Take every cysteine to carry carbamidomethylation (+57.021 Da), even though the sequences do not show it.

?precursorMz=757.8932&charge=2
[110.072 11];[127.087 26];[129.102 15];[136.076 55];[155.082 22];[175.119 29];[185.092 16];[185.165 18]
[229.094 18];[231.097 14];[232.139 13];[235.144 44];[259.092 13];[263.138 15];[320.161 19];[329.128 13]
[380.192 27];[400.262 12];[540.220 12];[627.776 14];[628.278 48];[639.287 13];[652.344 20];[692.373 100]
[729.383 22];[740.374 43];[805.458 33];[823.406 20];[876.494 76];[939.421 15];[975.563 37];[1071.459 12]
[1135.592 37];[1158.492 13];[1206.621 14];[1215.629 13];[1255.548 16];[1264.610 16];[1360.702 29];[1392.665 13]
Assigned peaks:
692.373 y6+
876.494 y8+
136.076 imm(Y)
1135.592 y10+
975.563 y9+
805.458 y7+
1360.702 y13+
175.119 y1+
380.192 b5+
127.087 a2+
155.082 b2+
729.383 y14++
652.344 y12++
823.406 b9+
185.092 internal-PS
1206.621 y11+
639.287 b7+
329.128 internal-PAC
232.139 y2+
540.220 b6+
Possible peptides:
1) GPGPACVALPSYIGR (0.99)
PTMs: only the fixed ones; Molecular formula: C67H107N19O19S; Monoisotopic mass: 1513.7711 Da; Explained intensity: 62%; Source protein: Outer dense fiber protein 3 (PSYICH_LOCUS11298, A0A9P0D656); Position in protein: 24-38; Precursor neutral mass: 1513.772 Da

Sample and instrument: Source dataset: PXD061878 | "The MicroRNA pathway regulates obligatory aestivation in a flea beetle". Biological source: Psylliodes chrysocephalus. The sample: material: whole body, adult females (pool of 4). For digestion, trypsin was used. MS/MS on Q Exactive, fragmentation by HCD.